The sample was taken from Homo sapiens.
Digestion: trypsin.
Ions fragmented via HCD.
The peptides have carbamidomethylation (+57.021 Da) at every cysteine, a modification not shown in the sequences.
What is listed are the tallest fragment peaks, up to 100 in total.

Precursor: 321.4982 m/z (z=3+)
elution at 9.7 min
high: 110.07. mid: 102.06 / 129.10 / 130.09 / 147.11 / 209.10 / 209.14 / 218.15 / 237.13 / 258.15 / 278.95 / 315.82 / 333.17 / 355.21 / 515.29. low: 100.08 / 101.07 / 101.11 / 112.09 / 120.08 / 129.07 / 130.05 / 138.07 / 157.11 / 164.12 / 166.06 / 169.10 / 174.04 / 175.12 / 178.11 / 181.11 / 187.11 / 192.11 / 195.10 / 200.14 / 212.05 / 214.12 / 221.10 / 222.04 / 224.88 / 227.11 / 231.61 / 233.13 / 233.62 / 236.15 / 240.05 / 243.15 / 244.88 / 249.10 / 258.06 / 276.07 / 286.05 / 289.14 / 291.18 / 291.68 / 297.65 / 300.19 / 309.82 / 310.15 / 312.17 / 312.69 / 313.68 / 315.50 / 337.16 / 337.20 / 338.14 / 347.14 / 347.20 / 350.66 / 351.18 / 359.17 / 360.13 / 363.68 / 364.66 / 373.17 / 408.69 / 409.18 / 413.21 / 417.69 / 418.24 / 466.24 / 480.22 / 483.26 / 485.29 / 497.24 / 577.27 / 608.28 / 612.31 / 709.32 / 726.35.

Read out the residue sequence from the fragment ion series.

Precursor: m/z 321.4982; charge: 3+; neutral mass: 961.473 Da.

y-ion series, C-terminus onward, starting at 19.018 (water plus a proton):
y1 147.11: +128.09 = K
y2 218.15: +71.04 = A
y3 355.21: +137.06 = H
y4 483.26: +128.05 = Q
y5 612.31: +129.05 = E
y6 726.35: +114.04 = N
Intact peptide (MH+) less the final y ion: 236.13 = perhaps H + V (order unknown)

With a proton (1.007) as the starting point, the b ladder from the N-terminus reads:
b2 237.13: +236.12 = perhaps H + V (order unknown)
b3 351.18: +114.05 = N
b4 480.22: +129.04 = E
b5 608.28: +128.06 = Q
Subtracting water and the last b ion from MH+: 336.19 = unidentified residues

Putting the steps together: (236.12 Da)NEQHAK. This is not a full sequence.

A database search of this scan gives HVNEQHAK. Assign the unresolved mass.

236.12 Da is HV, whose residues add up to 236.127.
The peptide's calculated mass is 961.473 Da.

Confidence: secure, 99%
Assignments:
| m/z | ion |
|---|---|
| 110.07 | immonium H |
| 129.10 | y1-H2O |
| 237.13 | b2 |
| 209.14 | a2 |
| 333.17 | b3-H2O |
| 315.82 | prec-NH3 3+ |
| 218.15 | y2 |
| 355.21 | y3 |
| 209.10 | internal-HA |
| 102.06 | immonium E |
| 147.11 | y1 |
| 130.09 | y1-NH3 |
| 480.22 | b4 |
| 233.62 | y4-NH3 2+ |
| 608.28 | b5 |
| 178.11 | y3 2+ |
| 351.18 | b3 |
| 101.07 | immonium Q |
| 466.24 | y4-NH3 |
| 297.65 | y5-H2O 2+ |
| 373.17 | b6 2+ |
| 726.35 | y6 |
| 315.50 | prec-H2O 3+ |
| 181.11 | internal-HA-CO |
| 337.16 | internal-QHA |
| 413.21 | y7 2+ |
| 612.31 | y5 |
| 101.11 | immonium K |
| 337.20 | y3-H2O |
| 408.69 | b7 2+ |
| 214.12 | internal-VN |
| 483.26 | y4 |
| 364.66 | b6-NH3 2+ |
| 709.32 | y6-NH3 |
| 363.68 | y6 2+ |
| 200.14 | y2-H2O |
| 231.61 | b4-H2O 2+ |